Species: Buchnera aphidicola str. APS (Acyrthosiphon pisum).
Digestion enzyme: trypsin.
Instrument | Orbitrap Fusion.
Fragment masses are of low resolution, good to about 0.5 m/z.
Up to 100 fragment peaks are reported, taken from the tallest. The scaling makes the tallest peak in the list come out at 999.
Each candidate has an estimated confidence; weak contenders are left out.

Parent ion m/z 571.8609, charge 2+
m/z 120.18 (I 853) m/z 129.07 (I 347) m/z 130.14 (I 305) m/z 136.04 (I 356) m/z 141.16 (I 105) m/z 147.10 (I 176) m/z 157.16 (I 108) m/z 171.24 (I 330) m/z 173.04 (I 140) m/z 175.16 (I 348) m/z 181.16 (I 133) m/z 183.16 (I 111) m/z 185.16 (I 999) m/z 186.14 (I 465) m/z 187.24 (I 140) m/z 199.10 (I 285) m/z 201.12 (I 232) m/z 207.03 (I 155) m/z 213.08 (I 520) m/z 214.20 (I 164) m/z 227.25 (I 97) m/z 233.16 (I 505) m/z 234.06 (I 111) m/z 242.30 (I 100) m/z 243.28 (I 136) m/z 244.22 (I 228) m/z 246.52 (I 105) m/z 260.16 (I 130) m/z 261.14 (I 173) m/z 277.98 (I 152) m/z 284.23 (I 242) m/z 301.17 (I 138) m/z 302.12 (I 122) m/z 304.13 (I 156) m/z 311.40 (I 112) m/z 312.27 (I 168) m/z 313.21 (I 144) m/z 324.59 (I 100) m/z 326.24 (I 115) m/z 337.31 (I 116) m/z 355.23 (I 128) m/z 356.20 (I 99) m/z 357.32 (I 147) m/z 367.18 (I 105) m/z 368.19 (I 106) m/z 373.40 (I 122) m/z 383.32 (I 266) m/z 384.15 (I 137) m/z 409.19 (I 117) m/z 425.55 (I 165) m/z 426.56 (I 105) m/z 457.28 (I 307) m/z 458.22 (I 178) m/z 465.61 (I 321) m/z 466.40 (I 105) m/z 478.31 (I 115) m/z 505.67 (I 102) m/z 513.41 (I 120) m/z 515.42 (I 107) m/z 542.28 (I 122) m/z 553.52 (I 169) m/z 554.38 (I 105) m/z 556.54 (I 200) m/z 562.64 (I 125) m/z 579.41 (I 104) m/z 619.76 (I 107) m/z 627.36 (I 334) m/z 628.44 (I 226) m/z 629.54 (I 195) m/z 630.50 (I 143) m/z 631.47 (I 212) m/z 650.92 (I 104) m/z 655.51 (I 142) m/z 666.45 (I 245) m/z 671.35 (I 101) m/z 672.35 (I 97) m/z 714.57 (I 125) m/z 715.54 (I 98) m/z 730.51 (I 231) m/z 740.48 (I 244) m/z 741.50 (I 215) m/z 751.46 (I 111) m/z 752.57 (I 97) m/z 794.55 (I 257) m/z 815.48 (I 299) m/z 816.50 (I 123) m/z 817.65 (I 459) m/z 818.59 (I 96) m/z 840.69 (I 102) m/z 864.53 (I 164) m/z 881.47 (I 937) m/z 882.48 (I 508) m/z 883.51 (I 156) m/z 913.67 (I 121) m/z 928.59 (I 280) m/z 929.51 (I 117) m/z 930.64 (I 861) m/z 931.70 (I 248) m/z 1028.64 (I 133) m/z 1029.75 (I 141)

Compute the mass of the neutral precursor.
The m/z less the proton mass (1.00728), all multiplied by 2, is 1141.707 Da.

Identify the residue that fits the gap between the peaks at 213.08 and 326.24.
The two peaks differ by 113.16; this matches leucine or isoleucine (L/I), residue mass 113.08.

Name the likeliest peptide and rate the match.
IVLSVNKLEK [95%]

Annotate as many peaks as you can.
- 129.07: y1-H2O
- 147.10: y1
- 185.16: a2
- 213.08: b2
- 326.24: b3
- 631.47: y5
- 730.51: y6
- 817.65: y7
- 818.59: y7 M+1
- 930.64: y8
- 931.70: y8 M+1
- 1029.75: y9